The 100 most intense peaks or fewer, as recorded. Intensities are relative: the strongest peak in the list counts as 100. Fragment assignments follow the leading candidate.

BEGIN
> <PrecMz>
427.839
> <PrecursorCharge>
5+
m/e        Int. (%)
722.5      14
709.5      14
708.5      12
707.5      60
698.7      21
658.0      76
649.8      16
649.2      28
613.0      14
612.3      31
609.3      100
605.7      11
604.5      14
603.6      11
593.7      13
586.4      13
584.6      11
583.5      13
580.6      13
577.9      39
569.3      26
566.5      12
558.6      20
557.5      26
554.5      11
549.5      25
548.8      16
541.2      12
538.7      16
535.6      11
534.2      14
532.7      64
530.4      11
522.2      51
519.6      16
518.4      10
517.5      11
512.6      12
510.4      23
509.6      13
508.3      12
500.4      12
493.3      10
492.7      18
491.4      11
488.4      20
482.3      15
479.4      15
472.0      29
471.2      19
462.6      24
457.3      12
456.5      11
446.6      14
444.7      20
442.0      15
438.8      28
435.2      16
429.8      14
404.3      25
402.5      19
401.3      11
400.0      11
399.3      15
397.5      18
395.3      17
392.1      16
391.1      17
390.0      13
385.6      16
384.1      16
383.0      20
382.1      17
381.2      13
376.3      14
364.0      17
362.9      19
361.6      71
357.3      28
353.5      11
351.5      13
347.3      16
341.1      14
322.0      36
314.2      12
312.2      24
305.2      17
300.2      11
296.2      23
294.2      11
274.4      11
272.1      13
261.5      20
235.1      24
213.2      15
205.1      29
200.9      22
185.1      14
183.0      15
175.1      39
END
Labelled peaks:
y1 +R: 175.1
y2 +H: 312.2
y4 +LP: 522.2
y5 +S: 609.3
y6 +L: 722.5
y6^2: 361.6
y14^3: 532.7
b11^2: 577.9
b12^2 +C[+57.0215]: 658.0
b13^2 +V: 707.5
Possible identities: {"[+57.0215]-KPIGSLHHGLGC[+57.0215]VLSLPHR": "uncertain, 55%", "KPIGSLH[+57.0215]HGLGC[+57.0215]VLSLPHR": "outside chance, 5%"}
Precursor neutral mass: 2134.159 Da

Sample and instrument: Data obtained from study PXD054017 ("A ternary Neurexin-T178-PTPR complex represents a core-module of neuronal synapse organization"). The study covers Mus musculus and Rattus norvegicus. The protease here was trypsin. Fragment tolerance: 0.5 m/z.